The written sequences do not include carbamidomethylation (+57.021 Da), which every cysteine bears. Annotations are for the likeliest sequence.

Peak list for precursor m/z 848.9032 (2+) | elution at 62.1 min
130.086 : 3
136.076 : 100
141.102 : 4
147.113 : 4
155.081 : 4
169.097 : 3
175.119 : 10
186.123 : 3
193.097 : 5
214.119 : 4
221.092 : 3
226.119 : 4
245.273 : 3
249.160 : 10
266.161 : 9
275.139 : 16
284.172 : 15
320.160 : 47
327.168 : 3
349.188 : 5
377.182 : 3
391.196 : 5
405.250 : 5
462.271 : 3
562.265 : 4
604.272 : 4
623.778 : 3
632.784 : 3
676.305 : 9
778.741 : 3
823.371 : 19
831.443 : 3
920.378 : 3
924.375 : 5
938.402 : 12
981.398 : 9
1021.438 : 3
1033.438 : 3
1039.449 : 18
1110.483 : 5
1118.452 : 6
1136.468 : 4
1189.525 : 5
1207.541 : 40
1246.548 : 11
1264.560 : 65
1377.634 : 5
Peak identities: y1 (147.113) | y2 (284.172) | y4 (562.265) | y5 (676.305) | y6 (823.371) | y7 (938.402) | y8 (1039.449) | y9 (1110.483) | y10 (1207.541) | y10++ (604.272) | y11 (1264.560) | y11++ (632.784) | y12 (1377.634) | b3 (320.160) | y1-NH3 (130.086) | y2-H2O (266.161) | y8-H2O (1021.438) | y10-H2O (1189.525) | y11-H2O (1246.548) | y11-H2O++ (623.778) | internal-PA-CO (141.102) | internal-GP (155.081) | internal-PA (169.097) | internal-GY-CO (193.097) | internal-GY (221.092) | internal-GPA (226.119) | internal-GPAT (327.168) | internal-GYIG (391.196) | imm(Y) (136.076)
Suggested sequence: VGYIGPATDFNYDHK, probability 0.99
Modifications: none
Calculated mass: 1695.7893 Da
Mass error: +1.5 ppm
Bond coverage: 11 of 14
Source protein: NADH dehydrogenase [ubiquinone] iron-sulfur protein 1, mitochondrial (KK1_020182, A0A151U9N8)
Neutral mass: 1695.792 Da
Stretches of unproven order: V1-Y3, Y12-D13

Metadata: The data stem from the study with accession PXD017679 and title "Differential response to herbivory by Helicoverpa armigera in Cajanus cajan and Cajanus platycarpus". Species: Cajanus cajan. Experimental condition: material: leaf. Protein digestion was performed with trypsin. Spectra were acquired on Q Exactive HF.